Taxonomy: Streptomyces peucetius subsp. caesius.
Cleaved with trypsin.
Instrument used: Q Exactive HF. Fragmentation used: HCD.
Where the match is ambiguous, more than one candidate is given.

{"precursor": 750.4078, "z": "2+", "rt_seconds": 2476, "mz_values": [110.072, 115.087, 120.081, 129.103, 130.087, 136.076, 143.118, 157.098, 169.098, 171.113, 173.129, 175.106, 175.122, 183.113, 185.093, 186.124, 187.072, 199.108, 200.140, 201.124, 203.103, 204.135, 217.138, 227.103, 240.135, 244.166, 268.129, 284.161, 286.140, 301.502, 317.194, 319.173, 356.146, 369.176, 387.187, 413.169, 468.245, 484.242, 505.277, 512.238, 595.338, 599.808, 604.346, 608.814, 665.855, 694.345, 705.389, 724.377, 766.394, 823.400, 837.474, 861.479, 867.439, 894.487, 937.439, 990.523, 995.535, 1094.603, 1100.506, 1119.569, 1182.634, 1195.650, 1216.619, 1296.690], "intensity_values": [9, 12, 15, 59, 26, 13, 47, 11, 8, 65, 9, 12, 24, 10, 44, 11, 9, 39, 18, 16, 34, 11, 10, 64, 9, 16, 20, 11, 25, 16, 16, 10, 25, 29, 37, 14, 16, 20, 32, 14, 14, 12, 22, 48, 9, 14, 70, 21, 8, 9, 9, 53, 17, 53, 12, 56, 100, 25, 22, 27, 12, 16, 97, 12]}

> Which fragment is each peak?
995.54 [b10] | 1216.62 [y12] | 705.39 [y7] | 171.11 [b2] | 227.10 [int(PE)] | 129.10 [int(GV-CO)] | 990.52 [y10] | 861.48 [y9] | 608.81 [y12^2+] | 143.12 [a2] | 199.11 [int(PE-CO)] | 387.19 [int(EGVT)] | 505.28 [y5] | 1119.57 [y11] | 356.15 [int(PEE)] | 286.14 [int(EGV)] | 175.12 [y1] | 604.35 [y6] | 268.13 [int(EGV-H2O)] | 201.12 [int(VT)] | 413.17 [int(PEEG)] | 512.24 [int(PEEGV)] | 599.81 [y12-H2O^2+] | 157.10 [int(GV)] | 319.17 [y3] | 183.11 [int(VT-H2O)] | 187.07 [int(EG)] | 173.13 [int(VT-CO)]

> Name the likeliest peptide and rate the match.
AVLPEEGVTVSVSGR
Posterior probability: 0.99
Could also be: none in contention

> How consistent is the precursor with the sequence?
m/z (calc) = 750.4068; error = +1.3 ppm.